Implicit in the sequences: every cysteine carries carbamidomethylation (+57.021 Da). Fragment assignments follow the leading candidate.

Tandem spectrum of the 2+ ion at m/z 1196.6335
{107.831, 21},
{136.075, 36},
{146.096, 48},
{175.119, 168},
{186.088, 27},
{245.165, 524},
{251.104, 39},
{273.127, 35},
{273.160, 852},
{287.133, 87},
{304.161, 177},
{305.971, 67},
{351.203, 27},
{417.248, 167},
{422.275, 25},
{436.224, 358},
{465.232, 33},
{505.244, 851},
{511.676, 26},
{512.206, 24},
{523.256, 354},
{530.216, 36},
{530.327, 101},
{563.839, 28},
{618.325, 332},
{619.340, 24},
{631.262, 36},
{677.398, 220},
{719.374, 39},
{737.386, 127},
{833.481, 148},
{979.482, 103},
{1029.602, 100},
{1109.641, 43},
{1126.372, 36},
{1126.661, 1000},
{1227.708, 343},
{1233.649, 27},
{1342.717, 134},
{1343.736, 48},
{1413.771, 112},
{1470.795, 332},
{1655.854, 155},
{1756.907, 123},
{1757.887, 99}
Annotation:
ion	m/z
y_1	175.119
y_2	304.161
y_3	417.248
y_4	530.327
y_5	677.398
y_7	833.481
y_9	1029.602
y_10	1126.661
y_11	1227.708
y_12	1342.717
y_13	1413.771
y_14	1470.795
y_16	1655.854
y_17	1756.907
b_2	273.160
b_3	436.224
b_4	523.256
b_6	737.386
b_9	979.482
y_2-NH3	287.133
y_10-NH3	1109.641
b_4-H2O	505.244
b_5-H2O	618.325
b_6-H2O	719.374
a_2	245.165
int. GQ	186.088
int. YS	251.104
int. PPVG	351.203
int. YSIT	465.232
Y immonium	136.075
Candidates:
1. (+26.02)-VFYSITGQGADTPPVGVFIIER 90%
Mods: an acetaldehyde adduct on the N-terminus; Precursor mass error: +2.1 ppm; Intensity explained: 92%; Protein match: Cadherin-1 (CDH1, P12830); Organism: Homo sapiens; Precursor neutral mass: 2391.252 Da; Stretches of unproven order: V1-F2, G7-Q8, P14-V15, G16-V17

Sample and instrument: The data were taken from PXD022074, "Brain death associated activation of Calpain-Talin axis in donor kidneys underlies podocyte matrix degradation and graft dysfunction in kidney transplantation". The sample material stems from Homo sapiens. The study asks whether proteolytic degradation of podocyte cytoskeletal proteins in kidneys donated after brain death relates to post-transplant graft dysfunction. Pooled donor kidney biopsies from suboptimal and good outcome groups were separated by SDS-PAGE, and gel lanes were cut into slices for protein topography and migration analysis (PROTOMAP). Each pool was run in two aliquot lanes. Sample conditions: run type: fraction series; material: kidney cortex biopsy, pooled; fraction: gel slice 07. The protease used was trypsin. The measurements were made on Q Exactive HF.